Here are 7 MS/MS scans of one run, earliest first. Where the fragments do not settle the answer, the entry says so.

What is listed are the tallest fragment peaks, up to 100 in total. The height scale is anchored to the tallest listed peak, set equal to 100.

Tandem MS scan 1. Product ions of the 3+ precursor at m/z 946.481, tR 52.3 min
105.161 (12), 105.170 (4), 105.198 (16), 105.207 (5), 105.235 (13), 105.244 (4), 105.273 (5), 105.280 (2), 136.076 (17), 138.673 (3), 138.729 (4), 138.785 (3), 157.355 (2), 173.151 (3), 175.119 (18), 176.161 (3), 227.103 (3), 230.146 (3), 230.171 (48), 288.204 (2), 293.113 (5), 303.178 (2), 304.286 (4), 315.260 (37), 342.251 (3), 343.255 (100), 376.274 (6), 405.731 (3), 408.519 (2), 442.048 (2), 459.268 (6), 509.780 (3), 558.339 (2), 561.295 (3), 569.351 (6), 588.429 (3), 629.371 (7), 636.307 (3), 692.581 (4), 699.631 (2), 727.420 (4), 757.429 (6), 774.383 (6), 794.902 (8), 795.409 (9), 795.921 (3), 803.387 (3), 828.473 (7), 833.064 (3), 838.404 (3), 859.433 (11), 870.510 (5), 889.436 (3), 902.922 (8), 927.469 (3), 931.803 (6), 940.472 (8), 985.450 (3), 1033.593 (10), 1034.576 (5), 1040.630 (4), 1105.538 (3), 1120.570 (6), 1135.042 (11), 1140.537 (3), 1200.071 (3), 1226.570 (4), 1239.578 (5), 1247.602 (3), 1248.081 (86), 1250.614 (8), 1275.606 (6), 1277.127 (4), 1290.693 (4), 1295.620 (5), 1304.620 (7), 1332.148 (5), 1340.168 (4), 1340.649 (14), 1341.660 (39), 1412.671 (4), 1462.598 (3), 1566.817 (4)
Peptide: (+229.16)-LPEGTTYEEYLGAEYLQAVGNIR plus a sodium ion in place of a proton (+21.982 Da), site not determined
Match confidence: 90%
Close rivals: none
What each peak is: 136.076 Y immonium; 175.119 y1; 227.103 PE internal; 230.171 intact tag; 288.204 y2; 293.113 YE internal; 315.260 a1; 343.255 b1; 459.268 y4; 558.339 y5; 569.351 b3; 629.371 y6; 727.420 b5; 757.429 y7; 828.473 b6; 859.433 y15(2+); 870.510 y8; 940.472 precursor-18(3+); 1033.593 y9; 1120.570 b8; 1135.042 y20(2+); 1239.578 y22-17(2+); 1248.081 y22(2+); 1290.693 y12; 1566.817 y14

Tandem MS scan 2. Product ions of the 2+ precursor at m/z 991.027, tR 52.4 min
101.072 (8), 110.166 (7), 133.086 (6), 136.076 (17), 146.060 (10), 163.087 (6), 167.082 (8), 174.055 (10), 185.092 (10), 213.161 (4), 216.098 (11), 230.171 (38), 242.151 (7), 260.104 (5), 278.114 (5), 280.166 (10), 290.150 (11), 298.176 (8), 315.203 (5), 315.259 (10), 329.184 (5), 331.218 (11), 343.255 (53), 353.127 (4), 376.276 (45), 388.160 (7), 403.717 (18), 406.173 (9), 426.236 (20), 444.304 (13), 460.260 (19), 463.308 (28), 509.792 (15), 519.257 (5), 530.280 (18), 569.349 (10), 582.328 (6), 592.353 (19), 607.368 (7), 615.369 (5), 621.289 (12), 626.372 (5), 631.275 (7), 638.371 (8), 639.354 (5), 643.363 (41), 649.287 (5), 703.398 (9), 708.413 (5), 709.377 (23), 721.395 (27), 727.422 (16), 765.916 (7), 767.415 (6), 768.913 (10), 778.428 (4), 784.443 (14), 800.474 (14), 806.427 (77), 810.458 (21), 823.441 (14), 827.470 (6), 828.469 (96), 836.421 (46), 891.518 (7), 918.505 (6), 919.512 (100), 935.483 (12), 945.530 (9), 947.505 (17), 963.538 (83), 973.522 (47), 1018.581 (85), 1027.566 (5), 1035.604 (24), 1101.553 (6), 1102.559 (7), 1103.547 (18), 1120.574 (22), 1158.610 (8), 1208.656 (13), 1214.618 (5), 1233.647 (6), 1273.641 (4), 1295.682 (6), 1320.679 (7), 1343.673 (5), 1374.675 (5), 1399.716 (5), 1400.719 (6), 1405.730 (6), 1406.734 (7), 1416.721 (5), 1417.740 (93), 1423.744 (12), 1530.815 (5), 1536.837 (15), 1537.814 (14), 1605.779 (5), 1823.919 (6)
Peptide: (+229.16)-TLYTDMFIEFDK(+229.16)
Match confidence: 90%
Close rivals: none
Modifications: a TMT 6/10/11-plex tag on the N-terminus and a TMT 6/10/11-plex tag on K12
Matched intensity: 13%
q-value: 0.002
Order taken from the database: F10-D11
What each peak is: 136.076 Y immonium; 230.171 intact tag; 331.218 b1; 376.276 y1; 444.304 b2; 607.368 b3; 638.371 y3; 708.413 b4; 767.415 y4; 823.441 b5; 1027.566 y6; 1101.553 b7; 1102.559 b7 iso1; 1158.610 y7; 1214.618 b8; 1273.641 y8; 1343.673 b9; 1374.675 y9; 1605.779 b11

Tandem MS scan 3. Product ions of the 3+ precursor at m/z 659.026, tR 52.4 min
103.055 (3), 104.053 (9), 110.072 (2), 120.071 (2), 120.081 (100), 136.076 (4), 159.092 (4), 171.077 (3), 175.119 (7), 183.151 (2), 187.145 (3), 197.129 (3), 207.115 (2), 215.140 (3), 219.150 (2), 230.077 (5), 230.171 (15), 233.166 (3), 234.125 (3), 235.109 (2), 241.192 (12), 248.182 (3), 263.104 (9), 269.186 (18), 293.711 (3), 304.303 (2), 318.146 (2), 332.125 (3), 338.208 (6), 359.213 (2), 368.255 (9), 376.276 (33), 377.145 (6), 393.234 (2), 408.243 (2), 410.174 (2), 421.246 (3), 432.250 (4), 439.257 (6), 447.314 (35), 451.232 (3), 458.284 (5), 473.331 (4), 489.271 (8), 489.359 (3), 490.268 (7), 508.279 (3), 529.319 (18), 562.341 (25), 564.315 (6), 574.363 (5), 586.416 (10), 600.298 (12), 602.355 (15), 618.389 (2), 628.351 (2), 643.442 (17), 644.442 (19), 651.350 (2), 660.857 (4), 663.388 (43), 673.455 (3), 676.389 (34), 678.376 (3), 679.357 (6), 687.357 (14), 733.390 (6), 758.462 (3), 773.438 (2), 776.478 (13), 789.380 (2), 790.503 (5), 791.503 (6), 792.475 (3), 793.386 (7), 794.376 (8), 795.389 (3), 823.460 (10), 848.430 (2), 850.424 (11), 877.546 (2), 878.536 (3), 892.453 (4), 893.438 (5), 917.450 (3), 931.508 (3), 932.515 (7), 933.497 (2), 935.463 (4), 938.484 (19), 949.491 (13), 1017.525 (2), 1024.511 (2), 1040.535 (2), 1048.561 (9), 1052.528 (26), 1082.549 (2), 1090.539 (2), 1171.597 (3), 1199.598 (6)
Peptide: (+229.16)-EVAFFN(+0.98)NFLTDAK(+229.16)
Match confidence: 98%
Close rivals: none
Modifications: a TMT 6/10/11-plex tag on the N-terminus, deamidation on N6 and a TMT 6/10/11-plex tag on K13
Matched intensity: 52%
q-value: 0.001
Order taken from the database: none
What each peak is: 120.081 F immonium; 187.145 LT-28 internal; 197.129 LT-18 internal; 215.140 LT internal; 230.077 N(+0.98)N internal; 230.171 intact tag; 235.109 FN(+0.98)-28 internal; 263.104 FN(+0.98) internal; 359.213 b1; 376.276 y1; 377.145 FN(+0.98)N internal; 410.174 FFN(+0.98) internal; 447.314 y2; 458.284 b2; 529.319 b3; 562.341 y3; 663.388 y4; 676.389 b4; 758.462 y5-18; 776.478 y5; 823.460 b5; 938.484 b6; 1052.528 b7; 1171.597 a8; 1199.598 b8

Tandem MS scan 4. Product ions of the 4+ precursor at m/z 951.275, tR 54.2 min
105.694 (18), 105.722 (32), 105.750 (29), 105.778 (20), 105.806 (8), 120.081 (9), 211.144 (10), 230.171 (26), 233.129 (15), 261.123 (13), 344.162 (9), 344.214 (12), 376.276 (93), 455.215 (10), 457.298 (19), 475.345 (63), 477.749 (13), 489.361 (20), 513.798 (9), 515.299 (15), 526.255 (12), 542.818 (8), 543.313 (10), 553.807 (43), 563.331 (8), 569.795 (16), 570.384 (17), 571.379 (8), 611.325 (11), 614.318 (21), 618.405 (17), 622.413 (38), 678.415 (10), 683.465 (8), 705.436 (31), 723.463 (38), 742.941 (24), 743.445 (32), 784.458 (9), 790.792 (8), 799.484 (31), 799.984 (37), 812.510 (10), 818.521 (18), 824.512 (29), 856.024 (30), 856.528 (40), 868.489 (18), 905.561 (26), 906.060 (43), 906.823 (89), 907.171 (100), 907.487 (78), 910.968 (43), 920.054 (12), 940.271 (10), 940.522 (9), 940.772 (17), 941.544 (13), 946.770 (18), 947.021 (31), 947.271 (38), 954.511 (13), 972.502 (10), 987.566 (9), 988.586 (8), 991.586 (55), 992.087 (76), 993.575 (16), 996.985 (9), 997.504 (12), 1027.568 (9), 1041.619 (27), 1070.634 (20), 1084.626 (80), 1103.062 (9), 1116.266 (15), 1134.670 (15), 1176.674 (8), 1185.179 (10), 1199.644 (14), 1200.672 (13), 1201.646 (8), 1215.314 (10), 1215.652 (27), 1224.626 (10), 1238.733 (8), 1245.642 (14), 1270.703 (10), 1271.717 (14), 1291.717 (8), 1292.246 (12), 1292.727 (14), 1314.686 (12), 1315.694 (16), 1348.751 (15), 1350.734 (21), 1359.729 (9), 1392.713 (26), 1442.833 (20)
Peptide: (+229.16)-NIILEEGK(+229.16)EILVGDVGQTVDDPYTTFVK(+229.16) plus a sodium ion in place of a proton (+21.982 Da), site not determined
Match confidence: 90%
Close rivals: none
What each peak is: 120.081 F immonium; 230.171 intact tag; 344.214 b1; 376.276 y1; 457.298 b2; 475.345 y2; 542.818 y7(2+); 570.384 b3; 611.325 y8(2+); 622.413 y3; 678.415 b8(2+); 683.465 b4; 723.463 y4; 742.941 b9(2+); 743.445 b9(2+) iso1; 799.484 b10(2+); 799.984 b10(2+) iso1; 812.510 b5; 824.512 y5; 856.024 b11(2+); 856.528 b11(2+) iso1; 905.561 b12(2+); 906.060 b12(2+) iso1; 910.968 y14(2+); 941.544 b6; 946.770 precursor-18(4+); 947.021 precursor-17(4+); 947.271 precursor-17(4+) iso1; 954.511 y22(3+); 987.566 y6; 991.586 b14(2+); 992.087 b14(2+) iso1; 996.985 y16(2+); 1084.626 y7; 1103.062 y18(2+); 1350.734 b21-18(2+); 1359.729 b21(2+)

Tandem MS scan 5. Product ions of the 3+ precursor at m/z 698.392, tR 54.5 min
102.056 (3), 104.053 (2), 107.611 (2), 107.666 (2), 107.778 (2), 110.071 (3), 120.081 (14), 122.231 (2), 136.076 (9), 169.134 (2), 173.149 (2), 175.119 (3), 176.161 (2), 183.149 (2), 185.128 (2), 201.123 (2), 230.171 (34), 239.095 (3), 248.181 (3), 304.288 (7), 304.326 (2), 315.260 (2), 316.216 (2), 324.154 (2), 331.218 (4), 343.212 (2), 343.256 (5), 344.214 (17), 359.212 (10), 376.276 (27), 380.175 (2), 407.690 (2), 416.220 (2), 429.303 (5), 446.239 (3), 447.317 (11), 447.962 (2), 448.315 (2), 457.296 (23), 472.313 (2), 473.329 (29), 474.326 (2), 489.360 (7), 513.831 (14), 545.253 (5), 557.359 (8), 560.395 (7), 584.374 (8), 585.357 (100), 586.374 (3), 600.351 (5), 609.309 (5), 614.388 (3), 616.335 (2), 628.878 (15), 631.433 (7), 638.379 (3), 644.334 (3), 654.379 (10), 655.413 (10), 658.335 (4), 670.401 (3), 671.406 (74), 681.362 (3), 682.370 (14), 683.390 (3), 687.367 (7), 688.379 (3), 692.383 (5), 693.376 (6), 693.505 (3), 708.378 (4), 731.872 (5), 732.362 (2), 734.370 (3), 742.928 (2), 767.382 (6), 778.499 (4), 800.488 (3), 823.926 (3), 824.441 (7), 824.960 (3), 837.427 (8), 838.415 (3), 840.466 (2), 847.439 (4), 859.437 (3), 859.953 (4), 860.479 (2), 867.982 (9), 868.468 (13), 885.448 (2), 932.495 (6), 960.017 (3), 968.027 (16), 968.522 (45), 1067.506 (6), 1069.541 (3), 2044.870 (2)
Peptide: no peptide assigned

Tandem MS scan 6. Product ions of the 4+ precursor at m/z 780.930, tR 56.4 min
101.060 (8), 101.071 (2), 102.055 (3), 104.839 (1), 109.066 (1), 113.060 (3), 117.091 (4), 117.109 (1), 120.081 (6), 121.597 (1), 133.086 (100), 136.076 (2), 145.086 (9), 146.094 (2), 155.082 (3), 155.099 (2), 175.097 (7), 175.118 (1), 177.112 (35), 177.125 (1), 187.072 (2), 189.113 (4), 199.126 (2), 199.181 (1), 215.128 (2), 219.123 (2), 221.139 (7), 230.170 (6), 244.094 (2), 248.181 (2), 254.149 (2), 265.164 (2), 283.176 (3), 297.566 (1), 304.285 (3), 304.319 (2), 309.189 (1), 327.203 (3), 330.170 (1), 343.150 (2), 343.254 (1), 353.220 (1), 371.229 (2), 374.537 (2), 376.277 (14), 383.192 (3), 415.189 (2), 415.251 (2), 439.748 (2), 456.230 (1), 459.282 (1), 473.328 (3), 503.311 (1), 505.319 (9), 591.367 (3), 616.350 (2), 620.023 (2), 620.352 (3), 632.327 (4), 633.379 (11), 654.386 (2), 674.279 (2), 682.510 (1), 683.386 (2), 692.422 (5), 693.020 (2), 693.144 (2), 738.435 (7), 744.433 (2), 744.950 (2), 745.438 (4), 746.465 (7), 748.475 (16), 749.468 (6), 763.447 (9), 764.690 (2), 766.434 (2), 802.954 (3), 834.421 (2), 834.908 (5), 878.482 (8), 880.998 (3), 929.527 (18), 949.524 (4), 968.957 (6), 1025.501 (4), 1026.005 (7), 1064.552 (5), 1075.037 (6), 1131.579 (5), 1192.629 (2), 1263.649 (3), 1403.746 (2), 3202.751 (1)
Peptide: (+229.16)-ITFTGEADQAPGVEPGDIVLLLQEK(+229.16) and a sodium ion in place of a proton (+21.982 Da), position not fixed by the fragments
Match confidence: 90%
Close rivals: none
What each peak is: 101.071 Q immonium; 102.055 E immonium; 120.081 F immonium; 230.170 intact tag; 254.149 PGV internal; 343.254 b1; 376.277 y1; 383.192 PGDI internal; 505.319 y2; 591.367 b3; 616.350 y3-17; 633.379 y3; 692.422 b4; 746.465 y4; 802.954 y12(2+); 878.482 b6; 880.998 y14(2+); 929.527 y15(2+); 949.524 b7; 1064.552 b8; 1263.649 b10

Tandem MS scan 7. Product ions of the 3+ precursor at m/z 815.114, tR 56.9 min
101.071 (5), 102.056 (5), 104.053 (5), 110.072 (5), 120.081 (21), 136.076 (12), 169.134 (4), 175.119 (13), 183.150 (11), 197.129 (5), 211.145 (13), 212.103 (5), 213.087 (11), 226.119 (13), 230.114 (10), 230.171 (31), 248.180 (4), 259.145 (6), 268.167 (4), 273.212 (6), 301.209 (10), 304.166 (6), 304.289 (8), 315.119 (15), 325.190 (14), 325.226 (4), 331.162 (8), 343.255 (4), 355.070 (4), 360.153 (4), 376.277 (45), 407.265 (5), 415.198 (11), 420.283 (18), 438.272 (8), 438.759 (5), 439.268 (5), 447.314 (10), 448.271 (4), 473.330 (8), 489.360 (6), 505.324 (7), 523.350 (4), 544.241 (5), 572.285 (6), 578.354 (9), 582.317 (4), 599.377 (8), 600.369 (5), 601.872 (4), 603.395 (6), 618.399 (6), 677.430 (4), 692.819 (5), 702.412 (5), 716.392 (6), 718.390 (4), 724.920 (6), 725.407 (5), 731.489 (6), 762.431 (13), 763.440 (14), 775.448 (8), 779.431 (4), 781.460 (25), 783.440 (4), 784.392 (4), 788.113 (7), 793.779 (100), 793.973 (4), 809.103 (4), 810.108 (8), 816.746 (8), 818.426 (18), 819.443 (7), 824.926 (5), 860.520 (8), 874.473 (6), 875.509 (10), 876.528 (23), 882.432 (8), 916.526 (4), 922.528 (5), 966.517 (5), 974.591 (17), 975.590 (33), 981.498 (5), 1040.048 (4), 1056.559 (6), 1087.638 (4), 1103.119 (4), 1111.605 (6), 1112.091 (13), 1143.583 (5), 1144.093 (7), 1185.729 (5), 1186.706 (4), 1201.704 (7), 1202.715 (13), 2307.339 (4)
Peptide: (+229.16)-AFM(+15.99)TADLPNELIELLEK(+229.16) and a sodium ion in place of a proton (+21.982 Da), position not fixed by the fragments
Match confidence: 90%
Close rivals: none
What each peak is: 102.056 E immonium; 104.053 M immonium; 120.081 F immonium; 230.171 intact tag; 273.212 a1; 301.209 b1; 325.190 LPN internal; 376.277 y1; 420.283 a2; 448.271 b2; 505.324 y2; 618.399 y3; 716.392 y10-17(2+); 724.920 y10(2+); 731.489 y4; 781.460 y11(2+); 793.779 precursor-64(3+); 809.103 precursor-18(3+); 818.426 b6-64; 860.520 y5; 874.473 y13(2+); 882.432 b6

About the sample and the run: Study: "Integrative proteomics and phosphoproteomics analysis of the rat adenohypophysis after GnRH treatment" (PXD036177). Sample organism: Rattus norvegicus. Sample conditions: material: adenohypophysis; multiplexed conditions: negative control and GnRH (gonadorelin) treated. Cleavage enzyme: trypsin. Instrument: Q Exactive HF; fragmentation: HCD.